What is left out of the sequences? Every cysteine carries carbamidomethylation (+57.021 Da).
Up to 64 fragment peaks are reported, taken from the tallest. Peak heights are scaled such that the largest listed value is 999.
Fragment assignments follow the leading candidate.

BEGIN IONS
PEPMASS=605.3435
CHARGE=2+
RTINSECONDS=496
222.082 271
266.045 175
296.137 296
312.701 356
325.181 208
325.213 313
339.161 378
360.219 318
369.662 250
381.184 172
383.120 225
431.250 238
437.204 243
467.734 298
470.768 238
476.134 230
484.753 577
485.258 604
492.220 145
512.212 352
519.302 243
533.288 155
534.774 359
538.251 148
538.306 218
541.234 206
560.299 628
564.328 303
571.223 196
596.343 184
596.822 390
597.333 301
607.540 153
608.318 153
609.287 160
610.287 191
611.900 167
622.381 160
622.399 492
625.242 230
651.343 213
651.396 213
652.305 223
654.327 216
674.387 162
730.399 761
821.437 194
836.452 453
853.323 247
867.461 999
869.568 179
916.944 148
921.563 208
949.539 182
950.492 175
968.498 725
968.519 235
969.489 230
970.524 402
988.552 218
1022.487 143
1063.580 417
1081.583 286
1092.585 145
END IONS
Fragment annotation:
360.219 y4
431.250 y5 +A
560.299 y6 +E
730.399 y8 +GI
867.461 y9 +H
968.519 y10 +T
484.753 y10++
1081.583 y11 +I
949.539 b9
1063.580 b11 +GG
950.492 y10-H2O
519.302 b5-H2O
988.552 b10-H2O
596.343 precursor-H2O++
596.822 precursor-NH3++
485.258 y10++ 13C
Rank 1: KITHGIEAVGGK
Conf.: 99%
Elemental formula: C53H92N16O16; Monoisotopic mass: 1208.6877 Da; Error: -12.6 ppm; Cleavages seen: 9 of 11; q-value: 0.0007; Precursor neutral mass: 1208.672 Da; Specificity: one end was not made by the enzyme; Residues the ladder does not order: G5-I6

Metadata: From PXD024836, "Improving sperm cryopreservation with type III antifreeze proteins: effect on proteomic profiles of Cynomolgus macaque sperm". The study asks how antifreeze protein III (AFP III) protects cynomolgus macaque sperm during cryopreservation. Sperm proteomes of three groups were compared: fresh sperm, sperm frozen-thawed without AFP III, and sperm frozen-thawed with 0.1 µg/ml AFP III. Proteolysis was carried out with trypsin. Measured on timsTOF Pro.